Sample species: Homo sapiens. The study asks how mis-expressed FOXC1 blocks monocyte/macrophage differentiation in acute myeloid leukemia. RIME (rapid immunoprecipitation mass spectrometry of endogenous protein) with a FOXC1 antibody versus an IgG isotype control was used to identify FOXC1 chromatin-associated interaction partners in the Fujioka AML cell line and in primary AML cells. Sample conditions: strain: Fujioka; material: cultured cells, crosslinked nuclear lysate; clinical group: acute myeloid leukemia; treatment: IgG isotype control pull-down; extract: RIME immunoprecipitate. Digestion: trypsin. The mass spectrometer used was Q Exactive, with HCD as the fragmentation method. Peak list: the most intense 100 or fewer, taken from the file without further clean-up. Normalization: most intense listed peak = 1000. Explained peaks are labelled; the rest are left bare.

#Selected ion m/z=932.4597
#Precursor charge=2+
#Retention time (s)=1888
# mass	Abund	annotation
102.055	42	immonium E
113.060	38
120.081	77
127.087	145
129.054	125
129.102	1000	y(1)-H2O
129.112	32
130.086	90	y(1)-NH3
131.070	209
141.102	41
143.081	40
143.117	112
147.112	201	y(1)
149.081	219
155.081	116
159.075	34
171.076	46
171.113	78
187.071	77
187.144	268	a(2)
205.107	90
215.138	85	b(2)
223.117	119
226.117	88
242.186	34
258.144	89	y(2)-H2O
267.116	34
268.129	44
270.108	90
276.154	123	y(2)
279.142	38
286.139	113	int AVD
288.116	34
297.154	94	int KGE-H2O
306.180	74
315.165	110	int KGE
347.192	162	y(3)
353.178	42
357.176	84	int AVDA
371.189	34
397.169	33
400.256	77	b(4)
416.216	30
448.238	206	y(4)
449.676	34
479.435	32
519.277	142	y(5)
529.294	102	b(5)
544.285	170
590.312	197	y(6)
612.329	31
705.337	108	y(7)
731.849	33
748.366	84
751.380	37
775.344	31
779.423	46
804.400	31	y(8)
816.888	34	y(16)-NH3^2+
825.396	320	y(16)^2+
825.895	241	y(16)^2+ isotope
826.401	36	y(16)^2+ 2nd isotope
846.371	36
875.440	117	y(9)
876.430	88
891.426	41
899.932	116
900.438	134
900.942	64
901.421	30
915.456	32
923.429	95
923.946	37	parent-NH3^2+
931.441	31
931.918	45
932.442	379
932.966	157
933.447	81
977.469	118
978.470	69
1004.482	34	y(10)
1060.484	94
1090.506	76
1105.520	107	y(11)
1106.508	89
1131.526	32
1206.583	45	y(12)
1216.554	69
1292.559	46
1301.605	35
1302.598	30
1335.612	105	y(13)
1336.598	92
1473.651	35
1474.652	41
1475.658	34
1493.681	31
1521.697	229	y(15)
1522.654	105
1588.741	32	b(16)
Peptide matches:
  TLKGET[+27.9949]TTEAVDAATAEK	45%
  TLKGETT[+27.9949]TEAVDAATAEK	40%
  another sequence or form	15%
The fragments leave the site open.
Precursor neutral mass: 1862.905 Da